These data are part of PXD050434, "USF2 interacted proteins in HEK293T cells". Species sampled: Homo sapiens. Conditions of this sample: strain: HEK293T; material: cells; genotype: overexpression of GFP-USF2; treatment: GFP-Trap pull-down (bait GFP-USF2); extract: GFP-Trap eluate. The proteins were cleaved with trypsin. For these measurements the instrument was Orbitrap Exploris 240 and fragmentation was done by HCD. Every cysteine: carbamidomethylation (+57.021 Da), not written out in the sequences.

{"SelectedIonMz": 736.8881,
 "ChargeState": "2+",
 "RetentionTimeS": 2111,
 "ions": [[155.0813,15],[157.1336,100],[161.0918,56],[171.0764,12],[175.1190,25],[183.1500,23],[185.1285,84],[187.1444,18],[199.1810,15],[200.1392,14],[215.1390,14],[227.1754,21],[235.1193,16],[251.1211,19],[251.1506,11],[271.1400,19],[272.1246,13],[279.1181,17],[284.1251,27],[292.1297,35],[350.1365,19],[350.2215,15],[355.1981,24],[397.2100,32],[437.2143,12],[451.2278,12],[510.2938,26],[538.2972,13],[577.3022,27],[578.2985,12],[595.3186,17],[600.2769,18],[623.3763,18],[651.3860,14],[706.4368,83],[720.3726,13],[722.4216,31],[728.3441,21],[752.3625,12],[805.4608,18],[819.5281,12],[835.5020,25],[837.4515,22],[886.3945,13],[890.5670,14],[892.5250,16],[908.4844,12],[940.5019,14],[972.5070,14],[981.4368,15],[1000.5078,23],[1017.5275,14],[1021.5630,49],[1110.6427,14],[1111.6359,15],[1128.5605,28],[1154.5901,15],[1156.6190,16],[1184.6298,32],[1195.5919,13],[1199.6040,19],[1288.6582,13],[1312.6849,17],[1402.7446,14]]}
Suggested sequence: LASTLVHLGEYQAA
Match confidence: almost certain
Molecular formula: C66H105N17O21 | Calculated mass: 1471.7671 Da | Share of listed intensity explained: 36% | Bonds covered: 7 of 13
Peaks accounted for: y2 161.09, y12 1288.66, b2 185.13, b7 722.42, b8 835.50, b9 892.53, b10 1021.56, b11 1184.63, b12 1312.68, y3-H2O 271.14, y3-NH3 272.12, b4-H2O 355.20, a2 157.13, int GEY 350.14, int HLGE 437.21